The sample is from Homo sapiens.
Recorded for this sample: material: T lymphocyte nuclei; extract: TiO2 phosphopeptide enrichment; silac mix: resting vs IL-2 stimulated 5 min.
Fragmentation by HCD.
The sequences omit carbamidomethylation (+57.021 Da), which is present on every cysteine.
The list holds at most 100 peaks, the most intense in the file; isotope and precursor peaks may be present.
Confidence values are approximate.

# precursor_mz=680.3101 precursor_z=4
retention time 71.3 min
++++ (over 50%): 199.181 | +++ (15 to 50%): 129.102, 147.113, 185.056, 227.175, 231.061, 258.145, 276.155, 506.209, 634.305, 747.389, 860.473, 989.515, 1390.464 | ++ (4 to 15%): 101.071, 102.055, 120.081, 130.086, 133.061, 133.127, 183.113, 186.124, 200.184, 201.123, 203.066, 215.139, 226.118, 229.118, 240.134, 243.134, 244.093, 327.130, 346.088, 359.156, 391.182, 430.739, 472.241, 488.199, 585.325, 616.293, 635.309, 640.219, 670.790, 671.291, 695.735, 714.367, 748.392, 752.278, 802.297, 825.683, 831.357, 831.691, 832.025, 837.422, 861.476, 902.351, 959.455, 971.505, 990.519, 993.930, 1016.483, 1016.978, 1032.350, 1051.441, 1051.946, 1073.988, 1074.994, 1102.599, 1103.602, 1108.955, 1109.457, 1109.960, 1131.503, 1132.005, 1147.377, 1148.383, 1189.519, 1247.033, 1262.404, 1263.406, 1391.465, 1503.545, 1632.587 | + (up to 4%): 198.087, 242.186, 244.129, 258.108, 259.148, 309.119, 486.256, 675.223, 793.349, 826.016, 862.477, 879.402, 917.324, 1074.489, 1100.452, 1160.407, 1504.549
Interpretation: LLDDDDNEDRGDDQLELIKDDEK [99%]
Mods: none; Molecular formula: C110H176N30O50; Calculated mass: 2717.2152 Da; Share of listed intensity explained: 69%; Bond coverage: 15 of 22; Species: Homo sapiens; Neutral mass: 2717.211 Da; Order taken from the database: E8-D9, R10-Q14
Assigned peaks: 147.113 -> y1, 276.155 -> y2, 391.182 -> y3, 506.209 -> y4, 634.305 -> y5, 747.389 -> y6, 860.473 -> y7, 430.739 -> y7 2+, 989.515 -> y8, 1102.599 -> y9, 837.422 -> y14 2+, 959.455 -> y16 2+, 1016.483 -> y17 2+, 1073.988 -> y18 2+, 1131.503 -> y19 2+, 831.357 -> y21 3+, 227.175 -> b2, 129.102 -> y1-H2O, 130.086 -> y1-NH3, 258.145 -> y2-H2O, 488.199 -> y4-H2O, 616.293 -> y5-H2O, 971.505 -> y8-H2O, 486.256 -> y8-H2O 2+, 199.181 -> a2, 201.123 -> internal LD-CO, 203.066 -> internal DD-CO, 215.139 -> internal LE-CO, 229.118 -> internal LD, 231.061 -> internal DD, 242.186 -> internal IK, 243.134 -> internal LE, 244.093 -> internal NE, 244.129 -> internal KD, 346.088 -> internal DDD, 359.156 -> internal KDD, 472.241 -> internal IKDD, 101.071 -> Q immonium, 102.055 -> E immonium, 200.184 -> a2 isotope, 259.148 -> y2-H2O isotope, 635.309 -> y5 isotope, 748.392 -> y6 isotope, 831.691 -> y21 3+ isotope, 832.025 -> y21 3+ 2nd isotope, 861.476 -> y7 isotope, 862.477 -> y7 2nd isotope, 990.519 -> y8 isotope, 1016.978 -> y17 2+ isotope, 1074.489 -> y18 2+ isotope, 1074.994 -> y18 2+ 2nd isotope, 1103.602 -> y9 isotope, 1132.005 -> y19 2+ isotope